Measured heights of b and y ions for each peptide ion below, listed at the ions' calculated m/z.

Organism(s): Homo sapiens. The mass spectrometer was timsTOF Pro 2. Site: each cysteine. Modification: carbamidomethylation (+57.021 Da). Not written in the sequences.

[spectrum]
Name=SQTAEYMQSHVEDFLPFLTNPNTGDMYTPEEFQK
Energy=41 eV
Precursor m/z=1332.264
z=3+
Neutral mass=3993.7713
  Ion m/z Rel. Int.     label
  680.289       876        b6
  777.378       662        y6
  828.864       999     y14^2
  878.425       573        y7
  885.886       550     y15^2
 1062.491       674     b18^2
 1115.012       517     y19^2
 1171.554       573     y20^2
 1172.529       528        y9
 1477.652       573     b26^2
 1609.708       550     b28^2
 1656.721       202       y14

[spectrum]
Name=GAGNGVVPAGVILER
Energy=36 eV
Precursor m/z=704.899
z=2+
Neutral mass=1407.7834
  Ion m/z Rel. Int.     label
  300.130       218        b4
  357.152       190        b5
  417.246       130        y3
  456.220        97        b6
  530.330        61        y4
  555.289        74        b7
  652.341       147        b8
  686.420        93        y6
  723.378        54        b9
  757.457       166        y7
  854.509       999        y8
  879.468       134       b11
  953.578       283        y9
 1052.646       128       y10
 1109.668        84       y11

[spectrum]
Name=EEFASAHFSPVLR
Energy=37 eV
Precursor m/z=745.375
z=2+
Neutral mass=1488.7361
  Ion m/z Rel. Int.     label
  288.203       815        y2
  484.324       528        y4
  571.356       551        y5
  718.425       964        y6
  772.326       999        b7
  855.484       700        y7
  919.394       390        b8
  926.521       115        y8
 1013.553       459        y9
 1084.590       539       y10
 1231.658       103       y11

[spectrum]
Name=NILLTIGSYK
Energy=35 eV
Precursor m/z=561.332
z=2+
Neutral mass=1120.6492
  Ion m/z Rel. Int.     label
  228.134       540        b2
  310.176       682        y2
  341.218       729        b3
  397.208       614        y3
  454.230       635        y4
  454.302       203        b4
  567.314       972        y5
  668.361       452        y6
  781.445       898        y7
  894.529       999        y8